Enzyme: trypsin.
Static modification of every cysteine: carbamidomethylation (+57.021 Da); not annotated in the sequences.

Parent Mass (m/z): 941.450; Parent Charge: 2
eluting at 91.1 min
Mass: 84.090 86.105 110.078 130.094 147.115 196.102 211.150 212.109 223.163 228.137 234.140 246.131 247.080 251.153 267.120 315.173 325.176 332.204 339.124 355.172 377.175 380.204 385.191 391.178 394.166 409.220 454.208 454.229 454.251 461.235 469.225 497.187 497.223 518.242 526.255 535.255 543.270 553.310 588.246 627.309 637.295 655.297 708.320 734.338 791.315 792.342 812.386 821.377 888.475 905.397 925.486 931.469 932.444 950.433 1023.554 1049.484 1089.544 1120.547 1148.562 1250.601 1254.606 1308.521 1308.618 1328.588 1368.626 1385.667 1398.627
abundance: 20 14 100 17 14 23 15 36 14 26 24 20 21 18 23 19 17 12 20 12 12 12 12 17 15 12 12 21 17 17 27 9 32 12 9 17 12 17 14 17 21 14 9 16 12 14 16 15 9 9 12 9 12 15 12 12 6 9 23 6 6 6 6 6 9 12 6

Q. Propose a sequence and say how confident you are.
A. MDIHPNLEVVCLENAK - 99%

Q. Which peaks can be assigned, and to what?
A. b4 497.223 | a4 469.225 | b10 1148.562 | b2 247.080 | PNLE internal 454.229 | y3-NH3 315.173 | y4 461.235 | y6 734.338 | b7 821.377 | b8 950.433 | y1 147.115 | b9 1049.484 | y12 1385.667 | y3 332.204 | prec-H2O 2+ 932.444 | b6 708.320 | b11 1308.618

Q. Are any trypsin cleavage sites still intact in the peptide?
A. Zero.

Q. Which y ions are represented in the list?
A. y1, y3, y4, y6 and y12.

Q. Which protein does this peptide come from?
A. NifU family protein (AA973_06865, A0A086RRN0, Helicobacter pylori), residues 69 to 84 (not unique: other genes encoding it, 5).

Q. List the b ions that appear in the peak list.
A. b2, b4, b6, b7, b8, b9, b10 and b11.